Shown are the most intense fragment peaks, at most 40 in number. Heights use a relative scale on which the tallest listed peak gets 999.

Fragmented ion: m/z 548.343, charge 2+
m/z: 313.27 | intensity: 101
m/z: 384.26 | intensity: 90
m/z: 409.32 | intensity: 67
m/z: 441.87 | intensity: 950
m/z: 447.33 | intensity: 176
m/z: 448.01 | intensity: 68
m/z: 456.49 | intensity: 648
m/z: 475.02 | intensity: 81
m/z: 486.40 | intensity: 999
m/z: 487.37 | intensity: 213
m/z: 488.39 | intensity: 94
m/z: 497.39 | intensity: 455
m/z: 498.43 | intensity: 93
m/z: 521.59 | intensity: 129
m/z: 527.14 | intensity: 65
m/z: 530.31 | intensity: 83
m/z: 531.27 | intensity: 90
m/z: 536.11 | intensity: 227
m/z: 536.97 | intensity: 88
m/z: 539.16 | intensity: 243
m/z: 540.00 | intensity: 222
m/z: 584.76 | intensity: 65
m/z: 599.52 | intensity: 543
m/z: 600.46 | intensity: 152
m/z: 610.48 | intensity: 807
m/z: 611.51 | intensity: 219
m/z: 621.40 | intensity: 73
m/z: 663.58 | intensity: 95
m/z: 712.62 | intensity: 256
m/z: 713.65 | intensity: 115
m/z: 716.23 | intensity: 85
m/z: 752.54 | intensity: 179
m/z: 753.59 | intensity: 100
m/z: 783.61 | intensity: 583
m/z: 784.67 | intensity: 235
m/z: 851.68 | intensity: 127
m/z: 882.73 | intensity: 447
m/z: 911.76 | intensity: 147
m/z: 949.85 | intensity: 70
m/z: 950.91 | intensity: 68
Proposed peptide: ALQALIPELK (confidence 0.99)
Bond coverage: 6 of 9
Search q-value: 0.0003
Residues whose order the peaks leave open: A1-L2, P7-L9
Fragment annotation: 486.40 -> y4, 599.52 -> y5, 712.62 -> y6, 783.61 -> y7, 911.76 -> y8, 456.49 -> y8 2+, 313.27 -> b3, 384.26 -> b4, 497.39 -> b5, 610.48 -> b6, 949.85 -> b9, 487.37 -> y4 isotope, 498.43 -> b5 isotope, 600.46 -> y5 isotope, 611.51 -> b6 isotope, 713.65 -> y6 isotope, 784.67 -> y7 isotope

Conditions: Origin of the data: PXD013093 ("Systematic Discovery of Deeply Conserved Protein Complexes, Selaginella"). Organism of origin: Selaginella moellendorffii. Co-fractionation mass spectrometry of a native protein extract from the spike moss Selaginella moellendorffii to discover conserved protein complexes. One extract from green tissue was separated by size exclusion chromatography and by a triple-column ion exchange series, and each fraction was analysed by LC-MS/MS. Recorded for this sample: run type: fraction series; material: green tissue; extract: native protein extract, size exclusion chromatography; fraction: SEC fraction 04. Protease for the digest: trypsin. Instrument = Orbitrap Fusion Lumos. Fragment tolerance: 0.5 m/z.